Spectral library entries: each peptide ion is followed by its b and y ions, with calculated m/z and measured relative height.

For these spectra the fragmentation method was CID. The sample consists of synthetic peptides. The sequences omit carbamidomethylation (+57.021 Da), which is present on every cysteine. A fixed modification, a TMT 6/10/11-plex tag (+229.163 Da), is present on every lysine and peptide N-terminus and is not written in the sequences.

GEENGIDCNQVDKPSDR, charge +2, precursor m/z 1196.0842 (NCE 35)
[
416.234 ; intensité 0.030 "b2"
474.231 ; intensité 0.060 "y4"
545.277 ; intensité 0.040 "b3"
659.320 ; intensité 0.050 "b4"
716.341 ; intensité 0.050 "b5"
724.362 ; intensité 0.020 "y10²⁺"
829.425 ; intensité 0.060 "b6"
831.489 ; intensité 1.000 "y5"
923.949 ; intensité 0.030 "y14²⁺"
944.452 ; intensité 0.500 "b7"
946.516 ; intensité 0.050 "y6"
959.472 ; intensité 0.030 "b13²⁺"
988.471 ; intensité 0.030 "y15²⁺"
1045.584 ; intensité 0.020 "y7"
1104.483 ; intensité 0.020 "b8"
1109.028 ; intensité 0.200 "b16²⁺"
1173.642 ; intensité 0.020 "y8"
1218.526 ; intensité 0.030 "b9"
1287.685 ; intensité 0.020 "y9"
1346.584 ; intensité 0.050 "b10"
1445.653 ; intensité 0.060 "b11"
1447.716 ; intensité 0.330 "y10"
1560.680 ; intensité 0.880 "b12"
1562.743 ; intensité 0.070 "y11"
1732.849 ; intensité 0.020 "y13"
1846.891 ; intensité 0.020 "y14"
1917.938 ; intensité 0.060 "b13"
]

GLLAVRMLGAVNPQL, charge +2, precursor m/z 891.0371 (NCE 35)
[
287.192 ; intensité 0.024 "b1"
357.213 ; intensité 0.037 "y3"
400.276 ; intensité 0.037 "b2"
471.256 ; intensité 0.049 "y4"
513.360 ; intensité 0.012 "b3"
542.349 ; intensité 0.061 "b8²⁺"
549.808 ; intensité 1.000 "y10²⁺"
570.325 ; intensité 0.024 "y5"
584.397 ; intensité 0.024 "b4"
606.378 ; intensité 0.037 "b10²⁺"
634.861 ; intensité 0.049 "y12²⁺"
655.913 ; intensité 0.049 "b11²⁺"
683.465 ; intensité 0.024 "b5"
691.403 ; intensité 0.012 "y13²⁺"
698.383 ; intensité 0.037 "y7"
712.934 ; intensité 0.146 "b12²⁺"
747.945 ; intensité 0.024 "y14²⁺"
761.460 ; intensité 0.085 "b13²⁺"
811.467 ; intensité 0.085 "y8"
825.490 ; intensité 0.524 "b14²⁺"
839.566 ; intensité 0.024 "b6"
970.607 ; intensité 0.024 "b7"
1083.691 ; intensité 0.024 "b8"
1098.609 ; intensité 0.024 "y10"
1197.677 ; intensité 0.024 "y11"
1211.750 ; intensité 0.024 "b10"
1268.714 ; intensité 0.024 "y12"
1310.818 ; intensité 0.049 "b11"
1381.798 ; intensité 0.012 "y13"
1424.861 ; intensité 0.098 "b12"
1494.882 ; intensité 0.012 "y14"
]

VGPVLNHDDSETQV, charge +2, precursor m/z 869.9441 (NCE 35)
[
329.239 ; intensité 0.213 "b1"
386.260 ; intensité 0.049 "b2"
473.787 ; intensité 0.016 "b7²⁺"
483.313 ; intensité 0.033 "b3"
531.301 ; intensité 0.049 "b8²⁺"
563.267 ; intensité 0.016 "y5"
579.257 ; intensité 0.033 "y10²⁺"
582.381 ; intensité 0.115 "b4"
588.814 ; intensité 0.066 "b9²⁺"
628.791 ; intensité 0.033 "y11²⁺"
632.330 ; intensité 0.098 "b10²⁺"
677.318 ; intensité 0.066 "y12²⁺"
678.294 ; intensité 0.066 "y6"
695.465 ; intensité 0.213 "b5"
696.852 ; intensité 0.312 "b11²⁺"
747.375 ; intensité 0.246 "b12²⁺"
793.321 ; intensité 0.148 "y7"
809.508 ; intensité 0.197 "b6"
811.405 ; intensité 1.000 "b13²⁺"
930.380 ; intensité 0.066 "y8"
946.567 ; intensité 0.066 "b7"
1044.423 ; intensité 0.033 "y9"
1061.594 ; intensité 0.082 "b8"
1157.507 ; intensité 0.033 "y10"
1176.621 ; intensité 0.033 "b9"
1263.653 ; intensité 0.033 "b10"
1353.628 ; intensité 0.033 "y12"
1392.696 ; intensité 0.033 "b11"
1410.650 ; intensité 0.033 "y13"
1493.743 ; intensité 0.033 "b12"
]

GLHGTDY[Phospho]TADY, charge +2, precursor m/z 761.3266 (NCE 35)
[
182.081 ; intensité 0.020 "y1"
287.192 ; intensité 0.030 "b1"
297.108 ; intensité 0.040 "y2"
348.206 ; intensité 0.020 "b5²⁺"
368.145 ; intensité 0.030 "y3"
400.276 ; intensité 0.020 "b2"
405.719 ; intensité 0.460 "b6²⁺"
469.193 ; intensité 0.070 "y4"
527.234 ; intensité 0.090 "b7²⁺"
537.335 ; intensité 0.080 "b3"
577.758 ; intensité 0.110 "b8²⁺"
594.356 ; intensité 0.020 "b4"
613.276 ; intensité 0.110 "b9²⁺"
618.234 ; intensité 0.080 "y10²⁺"
670.790 ; intensité 1.000 "b10²⁺"
695.404 ; intensité 0.130 "b5"
712.223 ; intensité 0.110 "y5"
810.431 ; intensité 0.060 "b6"
827.250 ; intensité 0.070 "y6"
928.297 ; intensité 0.070 "y7"
985.319 ; intensité 0.020 "y8"
1053.460 ; intensité 0.070 "b7"
1122.378 ; intensité 0.060 "y9"
1154.508 ; intensité 0.060 "b8"
1225.545 ; intensité 0.090 "b9"
1235.462 ; intensité 0.020 "y10"
1340.572 ; intensité 0.020 "b10"
]

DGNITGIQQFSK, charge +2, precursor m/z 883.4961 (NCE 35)
[
345.197 ; intensité 0.300 "b1"
376.276 ; intensité 0.200 "y1"
402.219 ; intensité 0.070 "b2"
463.308 ; intensité 0.320 "y2"
516.262 ; intensité 0.540 "b3"
610.376 ; intensité 0.410 "y3"
629.346 ; intensité 0.450 "b4"
730.393 ; intensité 0.390 "b5"
738.435 ; intensité 0.320 "y4"
787.415 ; intensité 0.470 "b6"
866.493 ; intensité 0.710 "y5"
900.499 ; intensité 0.420 "b7"
979.577 ; intensité 0.170 "y6"
1028.557 ; intensité 0.380 "b8"
1036.599 ; intensité 0.750 "y7"
1137.646 ; intensité 1.000 "y8"
1156.616 ; intensité 0.330 "b9"
1250.731 ; intensité 0.210 "y9"
1303.684 ; intensité 0.260 "b10"
1364.774 ; intensité 0.080 "y10"
1390.716 ; intensité 0.170 "b11"
1421.795 ; intensité 0.530 "y11"
]

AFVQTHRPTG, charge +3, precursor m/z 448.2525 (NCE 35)
[
177.087 ; intensité 0.030 "y2"
215.624 ; intensité 0.020 "y4²⁺"
274.140 ; intensité 0.360 "y3"
284.154 ; intensité 0.470 "y5²⁺"
301.207 ; intensité 0.520 "b1"
334.677 ; intensité 0.410 "y6²⁺"
398.707 ; intensité 0.160 "y7²⁺"
430.241 ; intensité 0.750 "y4"
457.258 ; intensité 0.100 "b6²⁺"
521.775 ; intensité 0.040 "y9²⁺"
535.309 ; intensité 0.650 "b7²⁺"
547.344 ; intensité 1.000 "b3"
567.300 ; intensité 0.870 "y5"
583.835 ; intensité 0.060 "b8²⁺"
634.359 ; intensité 0.050 "b9²⁺"
668.347 ; intensité 1.000 "y6"
675.403 ; intensité 0.380 "b4"
776.450 ; intensité 0.180 "b5"
796.406 ; intensité 0.090 "y7"
]

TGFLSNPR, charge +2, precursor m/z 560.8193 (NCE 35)
[
175.119 ; intensité 0.090 "y1"
237.127 ; intensité 0.010 "y4²⁺"
272.172 ; intensité 0.270 "y2"
293.669 ; intensité 0.010 "y5²⁺"
331.218 ; intensité 0.180 "b1"
386.215 ; intensité 0.040 "y3"
388.239 ; intensité 0.090 "b2"
473.247 ; intensité 0.140 "y4"
535.308 ; intensité 0.340 "b3"
586.331 ; intensité 0.150 "y5"
648.392 ; intensité 0.350 "b4"
733.399 ; intensité 0.100 "y6"
735.424 ; intensité 0.320 "b5"
790.421 ; intensité 0.490 "y7"
849.467 ; intensité 1.000 "b6"
946.520 ; intensité 0.100 "b7"
]